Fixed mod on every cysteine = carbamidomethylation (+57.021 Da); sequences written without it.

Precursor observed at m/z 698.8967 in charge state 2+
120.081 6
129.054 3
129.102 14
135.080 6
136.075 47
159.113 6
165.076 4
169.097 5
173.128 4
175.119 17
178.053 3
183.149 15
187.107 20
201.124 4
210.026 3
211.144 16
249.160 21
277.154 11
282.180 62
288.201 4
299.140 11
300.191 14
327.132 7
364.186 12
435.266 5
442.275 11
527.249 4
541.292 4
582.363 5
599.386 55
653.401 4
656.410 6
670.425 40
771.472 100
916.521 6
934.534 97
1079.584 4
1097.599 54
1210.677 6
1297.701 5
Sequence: VSLYYTAPTLIR
Assignment confidence: 99%
Also possible: none
Modified residues: none
Elemental formula: C66H105N15O18
Calculated monoisotopic mass: 1395.7762 Da
Precursor error: +1.9 ppm
Cleavages seen: 9 of 11
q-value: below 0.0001
Neutral mass: 1395.779 Da
Assignments: 175.119 [y1 +R], 288.201 [y2 +I], 599.386 [y5 +PTL], 670.425 [y6 +A], 771.472 [y7 +T], 934.534 [y8 +Y], 1097.599 [y9 +Y], 1210.677 [y10 +L], 1297.701 [y11 +S], 187.107 [b2 +VS], 300.191 [b3 +L], 582.363 [y5-NH3], 653.401 [y6-NH3], 916.521 [y8-H2O], 1079.584 [y9-H2O], 169.097 [b2-H2O], 282.180 [b3-H2O], 159.113 [a2], 173.128 [int. SL-CO], 201.124 [int. SL], 249.160 [int. LY-CO], 277.154 [int. LY], 299.140 [int. YY-CO], 327.132 [int. YY], 364.186 [int. SLY], 527.249 [int. SLYY], 136.075 [immonium Y]

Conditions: Sample source (organism): Amycolatopsis mediterranei S699. Conditions of this sample: material: cells. Digestion enzyme: trypsin. MS instrument: Q Exactive.